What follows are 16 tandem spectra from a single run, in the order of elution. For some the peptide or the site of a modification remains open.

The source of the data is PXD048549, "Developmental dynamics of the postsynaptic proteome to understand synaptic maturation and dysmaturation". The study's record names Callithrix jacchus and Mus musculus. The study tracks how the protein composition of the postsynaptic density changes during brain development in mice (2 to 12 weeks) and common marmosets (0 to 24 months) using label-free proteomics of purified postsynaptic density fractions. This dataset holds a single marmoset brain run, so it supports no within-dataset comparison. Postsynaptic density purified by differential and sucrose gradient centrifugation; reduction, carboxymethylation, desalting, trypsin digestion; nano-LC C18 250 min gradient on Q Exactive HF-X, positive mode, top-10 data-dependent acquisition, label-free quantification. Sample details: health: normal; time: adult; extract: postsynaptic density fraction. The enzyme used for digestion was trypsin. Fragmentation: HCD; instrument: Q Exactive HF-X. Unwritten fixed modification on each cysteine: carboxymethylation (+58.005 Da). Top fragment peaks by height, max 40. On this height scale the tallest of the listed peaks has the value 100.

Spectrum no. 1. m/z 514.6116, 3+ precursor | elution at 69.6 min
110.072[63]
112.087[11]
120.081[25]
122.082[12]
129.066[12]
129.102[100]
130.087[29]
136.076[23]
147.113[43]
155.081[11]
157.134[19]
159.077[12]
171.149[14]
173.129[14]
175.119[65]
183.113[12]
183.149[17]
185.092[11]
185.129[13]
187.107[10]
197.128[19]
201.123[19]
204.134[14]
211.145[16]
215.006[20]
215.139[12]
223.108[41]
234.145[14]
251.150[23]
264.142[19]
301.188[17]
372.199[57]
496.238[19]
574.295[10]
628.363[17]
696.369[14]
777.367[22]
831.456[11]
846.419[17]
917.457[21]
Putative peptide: RSQPINLNHYATK
Probability: 90%
Ions assigned:
immonium H: 110.07
immonium R-NH3: 112.09
y1-H2O: 129.10
y1-NH3: 130.09
immonium Y: 136.08
y1: 147.11
y3-H2O: 301.19
b3: 372.20
b6: 696.37

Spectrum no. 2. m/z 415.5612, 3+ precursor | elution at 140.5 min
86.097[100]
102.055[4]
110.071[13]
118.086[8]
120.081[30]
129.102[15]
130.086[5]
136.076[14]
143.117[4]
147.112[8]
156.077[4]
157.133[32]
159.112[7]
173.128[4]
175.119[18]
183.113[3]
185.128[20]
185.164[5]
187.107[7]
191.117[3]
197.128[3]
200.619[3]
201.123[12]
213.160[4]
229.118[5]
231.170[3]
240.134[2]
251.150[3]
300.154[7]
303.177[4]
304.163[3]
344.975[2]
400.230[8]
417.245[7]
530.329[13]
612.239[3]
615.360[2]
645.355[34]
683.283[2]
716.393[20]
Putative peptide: TEAATRSKQPR
Probability: 90%
Ions assigned:
immonium E: 102.06
y1: 175.12
y3 2+: 200.62
y3: 400.23
y5: 615.36

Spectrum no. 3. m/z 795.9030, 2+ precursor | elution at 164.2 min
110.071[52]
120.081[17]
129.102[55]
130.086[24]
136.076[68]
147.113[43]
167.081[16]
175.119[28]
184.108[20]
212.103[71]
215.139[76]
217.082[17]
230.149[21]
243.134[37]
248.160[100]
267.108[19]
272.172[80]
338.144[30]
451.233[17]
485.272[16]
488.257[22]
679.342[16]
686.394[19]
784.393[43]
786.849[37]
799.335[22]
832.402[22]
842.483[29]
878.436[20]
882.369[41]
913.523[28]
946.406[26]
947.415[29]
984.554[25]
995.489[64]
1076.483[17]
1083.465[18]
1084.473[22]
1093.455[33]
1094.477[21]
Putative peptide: YGGGGSGAAAGVVVGAAGGR
Probability: 90%
Ions assigned:
immonium Y: 136.08
y1: 175.12
y6: 488.26
y8: 686.39
y10: 842.48
y11: 913.52
y12: 984.55

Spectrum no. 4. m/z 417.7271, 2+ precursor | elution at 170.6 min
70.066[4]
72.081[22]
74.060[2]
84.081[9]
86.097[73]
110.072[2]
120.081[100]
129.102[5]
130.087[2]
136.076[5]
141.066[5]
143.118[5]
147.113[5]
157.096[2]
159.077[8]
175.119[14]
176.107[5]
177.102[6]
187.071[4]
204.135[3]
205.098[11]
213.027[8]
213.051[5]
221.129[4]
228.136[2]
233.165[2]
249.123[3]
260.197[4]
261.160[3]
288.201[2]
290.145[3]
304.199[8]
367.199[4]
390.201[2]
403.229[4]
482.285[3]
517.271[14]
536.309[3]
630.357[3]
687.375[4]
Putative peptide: FGINLDR
Probability: 99%
Ions assigned:
immonium L/I: 86.10
immonium F: 120.08
y1: 175.12
a2: 177.10
b2: 205.10
internal-IN: 228.14
y2: 290.15
y3: 403.23
y4: 517.27
y5: 630.36
y6: 687.38

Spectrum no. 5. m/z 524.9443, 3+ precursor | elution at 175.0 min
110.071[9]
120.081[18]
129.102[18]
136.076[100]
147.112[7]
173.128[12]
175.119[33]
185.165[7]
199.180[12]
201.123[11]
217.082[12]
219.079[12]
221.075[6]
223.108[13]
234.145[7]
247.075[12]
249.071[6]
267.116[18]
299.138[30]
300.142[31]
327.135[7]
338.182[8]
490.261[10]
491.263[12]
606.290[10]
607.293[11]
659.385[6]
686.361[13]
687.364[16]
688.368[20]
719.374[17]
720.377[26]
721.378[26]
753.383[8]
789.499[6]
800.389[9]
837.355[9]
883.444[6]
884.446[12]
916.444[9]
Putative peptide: ISEVEDQLNEIKR
Probability: 90%
Ions assigned:
a2: 173.13
y1: 175.12
b2: 201.12
y5: 659.39
y12-H2O 2+: 721.38

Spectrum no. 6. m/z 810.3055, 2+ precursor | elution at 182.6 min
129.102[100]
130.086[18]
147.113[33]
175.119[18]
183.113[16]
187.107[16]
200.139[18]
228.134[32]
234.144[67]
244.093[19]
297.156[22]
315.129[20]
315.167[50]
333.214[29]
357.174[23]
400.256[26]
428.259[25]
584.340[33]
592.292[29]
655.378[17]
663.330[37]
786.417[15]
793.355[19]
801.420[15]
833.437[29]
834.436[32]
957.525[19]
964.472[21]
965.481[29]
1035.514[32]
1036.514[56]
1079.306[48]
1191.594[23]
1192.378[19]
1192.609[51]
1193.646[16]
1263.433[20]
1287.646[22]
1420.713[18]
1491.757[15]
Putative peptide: INEALCCEYECR
Probability: 90%
Ions assigned:
y1: 175.12
a2: 200.14
b2: 228.13
b3: 357.17
y7: 1079.31
y8: 1192.38
y9: 1263.43
Further peaks fit a co-eluting peptide: KADIGVAMGIAGSDVSK/2 at m/z 809.93, with y1 147.11, y2 234.14, b3 315.17, y3 333.21, b6 584.34, y6 592.29, b7 655.38, y7 663.33, b8 786.42, y9 833.44, y10 964.47, y11 1035.51, y13 1191.59

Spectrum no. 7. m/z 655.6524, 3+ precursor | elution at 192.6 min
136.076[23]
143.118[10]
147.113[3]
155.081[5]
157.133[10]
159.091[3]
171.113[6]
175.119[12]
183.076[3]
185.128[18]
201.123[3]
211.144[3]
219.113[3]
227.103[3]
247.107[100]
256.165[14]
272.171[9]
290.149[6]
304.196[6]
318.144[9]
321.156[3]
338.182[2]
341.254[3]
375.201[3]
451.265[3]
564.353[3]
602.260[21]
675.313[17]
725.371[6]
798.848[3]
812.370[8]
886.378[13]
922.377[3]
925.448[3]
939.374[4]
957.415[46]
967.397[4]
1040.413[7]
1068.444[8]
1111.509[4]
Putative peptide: LAAISGPEDGEIHPEICR
Probability: 90%
Ions assigned:
a2: 157.13
y1: 175.12
b2: 185.13
b3: 256.17
y5: 675.31
y14 2+: 798.85
y6: 812.37
y7: 925.45
y9: 1111.51

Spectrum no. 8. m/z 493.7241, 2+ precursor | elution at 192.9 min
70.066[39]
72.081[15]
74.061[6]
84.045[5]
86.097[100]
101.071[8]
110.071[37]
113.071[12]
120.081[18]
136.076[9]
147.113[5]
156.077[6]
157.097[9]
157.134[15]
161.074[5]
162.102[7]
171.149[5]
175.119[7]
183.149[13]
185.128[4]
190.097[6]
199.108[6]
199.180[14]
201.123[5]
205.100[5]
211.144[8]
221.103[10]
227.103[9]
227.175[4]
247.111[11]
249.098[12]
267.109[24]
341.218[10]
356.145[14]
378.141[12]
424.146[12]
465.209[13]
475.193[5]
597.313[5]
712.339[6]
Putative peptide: LCDFGFAR
Probability: 80%
Not ruled out: ICDFGFAR, probability 5%
Ions assigned under the best match:
immonium L/I: 86.10
immonium F: 120.08
y1: 175.12
a2: 247.11
y5: 597.31
y6: 712.34

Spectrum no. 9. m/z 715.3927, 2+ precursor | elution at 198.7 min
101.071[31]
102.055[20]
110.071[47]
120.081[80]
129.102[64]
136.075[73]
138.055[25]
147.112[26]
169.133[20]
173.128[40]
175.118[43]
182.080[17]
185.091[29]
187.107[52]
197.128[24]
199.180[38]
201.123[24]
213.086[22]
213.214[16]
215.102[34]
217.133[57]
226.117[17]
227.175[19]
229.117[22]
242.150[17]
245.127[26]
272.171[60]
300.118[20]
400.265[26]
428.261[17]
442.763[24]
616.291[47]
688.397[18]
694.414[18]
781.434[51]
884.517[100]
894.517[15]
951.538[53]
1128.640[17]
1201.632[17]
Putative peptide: DVSPFPVNAGVTVK
Probability: 90%
Ions assigned:
immonium F: 120.08
y1-H2O: 129.10
y1: 147.11
a2: 187.11
b2: 215.10
y9 2+: 442.76
y7: 688.40
y9: 884.52
y11: 1128.64

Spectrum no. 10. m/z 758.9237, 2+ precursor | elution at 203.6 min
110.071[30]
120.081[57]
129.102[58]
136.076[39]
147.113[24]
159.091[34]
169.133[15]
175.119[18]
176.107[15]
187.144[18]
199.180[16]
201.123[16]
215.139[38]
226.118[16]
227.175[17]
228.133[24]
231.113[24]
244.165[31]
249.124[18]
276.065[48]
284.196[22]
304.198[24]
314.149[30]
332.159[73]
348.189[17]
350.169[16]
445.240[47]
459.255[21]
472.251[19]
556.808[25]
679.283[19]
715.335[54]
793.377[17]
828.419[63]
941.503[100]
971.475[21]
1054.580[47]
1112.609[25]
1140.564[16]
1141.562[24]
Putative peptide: FTTLILINENNPK
Probability: 99%
Ions assigned:
immonium F: 120.08
y1-H2O: 129.10
y1: 147.11
internal-TL-CO: 187.14
internal-LI-CO: 199.18
internal-TL: 215.14
internal-LI: 227.18
internal-IN: 228.13
b2-H2O: 231.11
y2: 244.17
b2: 249.12
b3-H2O: 332.16
b3: 350.17
b4-H2O: 445.24
y4: 472.25
y6: 715.34
y7: 828.42
y8: 941.50
y9: 1054.58

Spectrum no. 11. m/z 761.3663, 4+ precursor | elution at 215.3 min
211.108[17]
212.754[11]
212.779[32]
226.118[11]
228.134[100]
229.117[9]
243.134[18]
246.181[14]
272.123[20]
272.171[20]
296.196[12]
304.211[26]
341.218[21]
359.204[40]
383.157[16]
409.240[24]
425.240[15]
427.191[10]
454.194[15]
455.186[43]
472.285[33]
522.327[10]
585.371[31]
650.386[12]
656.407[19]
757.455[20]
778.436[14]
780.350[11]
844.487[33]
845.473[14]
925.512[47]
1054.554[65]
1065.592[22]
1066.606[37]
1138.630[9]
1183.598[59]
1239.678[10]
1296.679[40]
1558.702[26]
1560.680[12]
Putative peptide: SCHQGLAYHYLQVPGGGGEWSTALLSPR
Probability: 90%
Ions assigned:
y4-NH3 2+: 228.13
y2: 272.17
internal-LQV: 341.22
y3: 359.20
internal-PGGGGE: 455.19
y4: 472.29
y5: 585.37
y6: 656.41
y7: 757.46
y8: 844.49
b13: 1558.70

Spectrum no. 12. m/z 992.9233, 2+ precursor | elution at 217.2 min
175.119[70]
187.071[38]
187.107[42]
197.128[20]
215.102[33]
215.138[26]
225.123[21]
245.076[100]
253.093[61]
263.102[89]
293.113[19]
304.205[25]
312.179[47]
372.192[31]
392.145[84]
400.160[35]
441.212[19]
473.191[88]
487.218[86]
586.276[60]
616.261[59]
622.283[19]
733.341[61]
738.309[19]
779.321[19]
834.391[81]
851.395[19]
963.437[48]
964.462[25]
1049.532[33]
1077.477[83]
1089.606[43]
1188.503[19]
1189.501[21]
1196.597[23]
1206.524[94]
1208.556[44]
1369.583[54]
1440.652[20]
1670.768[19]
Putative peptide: (-17.03)-QIFDEYENETFLCHR
Probability: 99%
Ions assigned:
y1: 175.12
a2: 197.13
b2: 225.12
internal-DE: 245.08
internal-FD: 263.10
internal-EY: 293.11
y2: 312.18
b3: 372.19
internal-FDE: 392.15
y3: 473.19
b4: 487.22
y4: 586.28
b5: 616.26
y5: 733.34
b6: 779.32
y6: 834.39
y7: 963.44
y8: 1077.48
y9-H2O: 1188.50
y9-NH3: 1189.50
y9: 1206.52
y10: 1369.58

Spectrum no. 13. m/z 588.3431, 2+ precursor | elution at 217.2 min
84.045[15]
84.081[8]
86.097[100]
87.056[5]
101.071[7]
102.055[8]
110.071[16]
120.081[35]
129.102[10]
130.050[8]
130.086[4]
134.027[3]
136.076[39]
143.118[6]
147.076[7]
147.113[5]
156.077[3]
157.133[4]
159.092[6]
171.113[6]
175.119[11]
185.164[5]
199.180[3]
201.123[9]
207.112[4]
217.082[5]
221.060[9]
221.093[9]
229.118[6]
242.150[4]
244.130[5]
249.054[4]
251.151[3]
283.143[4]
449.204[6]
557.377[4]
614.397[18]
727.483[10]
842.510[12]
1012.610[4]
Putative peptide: YGLDLGGLLVR
Probability: 99%
Ions assigned:
immonium L/I: 86.10
immonium Y: 136.08
internal-GL-CO: 143.12
internal-GL: 171.11
y1: 175.12
internal-LD-CO: 201.12
b2: 221.09
internal-LD: 229.12
b4: 449.20
y5: 557.38
y6: 614.40
y7: 727.48
y8: 842.51
y10: 1012.61

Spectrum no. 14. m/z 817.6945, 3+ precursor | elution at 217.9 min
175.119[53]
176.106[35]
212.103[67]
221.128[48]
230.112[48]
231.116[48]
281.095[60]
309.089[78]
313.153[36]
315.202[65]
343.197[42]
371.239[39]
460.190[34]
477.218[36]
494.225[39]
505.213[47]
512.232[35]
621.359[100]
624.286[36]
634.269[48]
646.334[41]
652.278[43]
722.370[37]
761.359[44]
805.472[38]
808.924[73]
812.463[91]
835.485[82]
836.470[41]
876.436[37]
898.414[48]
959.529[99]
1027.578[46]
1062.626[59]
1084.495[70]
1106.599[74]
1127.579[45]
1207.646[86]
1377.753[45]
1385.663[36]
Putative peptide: YSDPGPVYDCLVWHDGEVWR
Probability: 90%
Ions assigned:
y1: 175.12
y5: 646.33
y6: 761.36
y7: 898.41
y8: 1084.50
Further peaks fit a co-eluting peptide: QEGLTFFGAELAPVR/2 at m/z 817.93, with y3 371.24, y8 812.46, y9 959.53, y10 1106.60, y11 1207.65, y13 1377.75

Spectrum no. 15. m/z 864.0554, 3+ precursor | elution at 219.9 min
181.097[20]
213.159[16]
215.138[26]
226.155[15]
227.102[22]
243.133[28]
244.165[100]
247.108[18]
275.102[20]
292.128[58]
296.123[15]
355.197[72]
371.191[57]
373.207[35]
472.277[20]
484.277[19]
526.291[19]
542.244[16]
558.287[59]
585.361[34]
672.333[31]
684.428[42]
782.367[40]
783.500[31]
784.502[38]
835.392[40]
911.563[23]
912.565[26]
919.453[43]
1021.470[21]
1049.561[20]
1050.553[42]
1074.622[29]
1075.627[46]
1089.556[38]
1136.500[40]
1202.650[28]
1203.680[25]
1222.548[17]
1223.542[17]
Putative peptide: FFTCTAIGEPESIDWYNPQGEK
Probability: 60%
Ions assigned:
y5: 558.29
y6: 672.33
y7: 835.39
y8: 1021.47
y9: 1136.50
Further peaks fit a co-eluting peptide: LEQLFEM(+15.99)ADQYQYQVVLVEPK/3 at m/z 862.76, with b2 243.13, y2 244.17, b3 371.19, y3 373.21, y4 472.28, b4 484.28, y5 585.36, y6 684.43, y7 783.50, y9 1074.62

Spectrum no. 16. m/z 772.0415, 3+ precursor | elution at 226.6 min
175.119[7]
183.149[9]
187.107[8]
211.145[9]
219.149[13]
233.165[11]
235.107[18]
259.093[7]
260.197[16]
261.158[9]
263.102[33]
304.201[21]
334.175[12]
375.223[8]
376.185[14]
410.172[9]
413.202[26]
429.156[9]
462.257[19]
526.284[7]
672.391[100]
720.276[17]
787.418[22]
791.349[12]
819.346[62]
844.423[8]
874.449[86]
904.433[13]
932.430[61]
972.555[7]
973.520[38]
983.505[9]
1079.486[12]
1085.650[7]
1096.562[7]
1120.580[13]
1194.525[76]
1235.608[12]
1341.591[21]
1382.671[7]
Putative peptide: LRQCCVLFDFVSDPLSDLK
Probability: 99%
Ions assigned:
internal-PL-CO: 183.15
internal-VS: 187.11
internal-PL: 211.15
internal-LF-CO: 233.17
internal-FD-CO: 235.11
y2: 260.20
internal-LF: 261.16
internal-FD: 263.10
internal-FVS: 334.18
y3: 375.22
internal-LFD: 376.19
b6 2+: 410.17
internal-SDPL: 413.20
y4: 462.26
internal-PLSDL: 526.28
y6: 672.39
b5: 720.28
y7: 787.42
a6: 791.35
b6: 819.35
y8: 874.45
a7: 904.43
b7: 932.43
y9: 973.52
b8: 1079.49
y10: 1120.58
b9: 1194.53
y11: 1235.61
b10: 1341.59
y12: 1382.67